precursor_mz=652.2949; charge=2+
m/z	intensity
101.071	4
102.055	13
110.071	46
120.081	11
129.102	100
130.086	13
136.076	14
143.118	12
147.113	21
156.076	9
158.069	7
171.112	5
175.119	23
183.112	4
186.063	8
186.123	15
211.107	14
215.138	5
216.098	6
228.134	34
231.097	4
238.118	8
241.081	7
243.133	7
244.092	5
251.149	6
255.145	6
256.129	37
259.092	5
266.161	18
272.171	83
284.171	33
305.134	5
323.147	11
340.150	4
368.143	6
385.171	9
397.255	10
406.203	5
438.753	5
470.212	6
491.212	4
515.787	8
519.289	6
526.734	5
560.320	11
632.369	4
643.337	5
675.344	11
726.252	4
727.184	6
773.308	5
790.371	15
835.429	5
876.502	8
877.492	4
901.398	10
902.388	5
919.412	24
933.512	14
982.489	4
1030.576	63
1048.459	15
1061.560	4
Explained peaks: 147.113 -> y1, 284.171 -> y2, 397.255 -> y3, 560.320 -> y4, 675.344 -> y5, 790.371 -> y6, 919.412 -> y7, 1048.459 -> y8, 256.129 -> b2, 385.171 -> b3, 129.102 -> y1-H2O, 130.086 -> y1-NH3, 266.161 -> y2-H2O, 901.398 -> y7-H2O, 902.388 -> y7-NH3, 238.118 -> b2-H2O, 368.143 -> b3-NH3, 726.252 -> b6-H2O, 228.134 -> a2, 102.055 -> immonium E, 110.071 -> immonium H, 136.076 -> immonium Y
Interpretation: (+27.99)-NLEEDDYLHK - probable, 85%; alternatively anything else - unlikely, 15%
Mods: formylation on the N-terminus
Chemical formula: C56H82N14O22
Monoisotopic mass: 1302.5728 Da
Matched intensity: 52%
Cleavages seen: 8 of 9
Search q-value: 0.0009
Protein match: STEAP1 protein (STEAP1, Q9UHE8)
Protein positions: 21-30

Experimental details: Species of origin: Homo sapiens. Recorded for this sample: strain: VCaP; material: prostate cancer cell line. The enzyme used for digestion was trypsin. Fragmentation: HCD; instrument: Q Exactive Plus.